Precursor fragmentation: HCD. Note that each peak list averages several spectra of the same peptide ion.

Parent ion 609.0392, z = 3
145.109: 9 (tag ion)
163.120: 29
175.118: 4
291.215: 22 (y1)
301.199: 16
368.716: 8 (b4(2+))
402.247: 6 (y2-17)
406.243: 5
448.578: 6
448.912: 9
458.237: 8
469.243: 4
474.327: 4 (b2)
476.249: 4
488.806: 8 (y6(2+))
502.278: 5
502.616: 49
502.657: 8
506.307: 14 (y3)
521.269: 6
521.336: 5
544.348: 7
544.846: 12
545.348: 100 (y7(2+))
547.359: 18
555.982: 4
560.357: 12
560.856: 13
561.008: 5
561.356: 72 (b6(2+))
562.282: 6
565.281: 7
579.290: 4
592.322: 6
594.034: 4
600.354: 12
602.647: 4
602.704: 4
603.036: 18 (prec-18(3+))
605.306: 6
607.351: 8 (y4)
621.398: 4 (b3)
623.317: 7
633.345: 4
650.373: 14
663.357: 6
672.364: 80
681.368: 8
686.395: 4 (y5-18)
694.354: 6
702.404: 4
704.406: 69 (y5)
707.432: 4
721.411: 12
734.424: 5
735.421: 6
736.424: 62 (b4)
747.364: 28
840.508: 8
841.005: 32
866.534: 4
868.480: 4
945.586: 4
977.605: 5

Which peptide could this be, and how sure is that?
[iTRAQ4plex]-GK[iTRAQ4plex]FDLK[iTRAQ4plex]PTSQK[iTRAQ4plex], 99%

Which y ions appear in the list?
y1, y3, y4, y5, y6 and y7.

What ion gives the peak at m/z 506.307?
m/z 506.307 represents y3, namely the last 3 residues (SQK), charge 1+.